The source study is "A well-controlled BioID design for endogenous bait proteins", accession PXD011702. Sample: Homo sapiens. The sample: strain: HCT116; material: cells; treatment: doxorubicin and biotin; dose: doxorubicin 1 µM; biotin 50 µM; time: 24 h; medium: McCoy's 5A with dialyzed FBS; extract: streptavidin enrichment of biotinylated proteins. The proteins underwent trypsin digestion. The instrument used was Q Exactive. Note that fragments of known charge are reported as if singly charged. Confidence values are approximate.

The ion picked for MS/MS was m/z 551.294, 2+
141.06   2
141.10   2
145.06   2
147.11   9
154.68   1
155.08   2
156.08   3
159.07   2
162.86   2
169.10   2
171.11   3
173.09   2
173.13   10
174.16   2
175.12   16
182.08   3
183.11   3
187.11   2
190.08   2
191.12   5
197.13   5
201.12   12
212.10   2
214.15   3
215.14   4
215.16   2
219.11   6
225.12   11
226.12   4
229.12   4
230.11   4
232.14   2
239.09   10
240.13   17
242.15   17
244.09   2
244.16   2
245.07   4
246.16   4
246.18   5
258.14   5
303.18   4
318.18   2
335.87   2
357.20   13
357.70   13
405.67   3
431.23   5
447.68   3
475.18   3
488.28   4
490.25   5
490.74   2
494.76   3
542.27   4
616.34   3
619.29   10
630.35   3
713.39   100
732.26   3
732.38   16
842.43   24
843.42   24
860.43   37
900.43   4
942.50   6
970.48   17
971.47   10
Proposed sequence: IQQLEDEVK
ID confidence: 99%
Matched intensity: 31% | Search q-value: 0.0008 | Protein match: Serine/threonine-protein kinase SMG1 (SMG1, Q96Q15) | Precursor neutral mass: 1100.573 Da | Residues whose order the peaks leave open: I1-Q2, D6-E7
Peaks accounted for:
y1: 147.11
y2: 246.18
y4: 490.25
y5: 619.29
y6: 732.38
y7: 860.43
b2: 242.15
y7-H2O: 842.43
y8-H2O: 970.48
y8-NH3: 971.47
b2-NH3: 225.12
a2: 214.15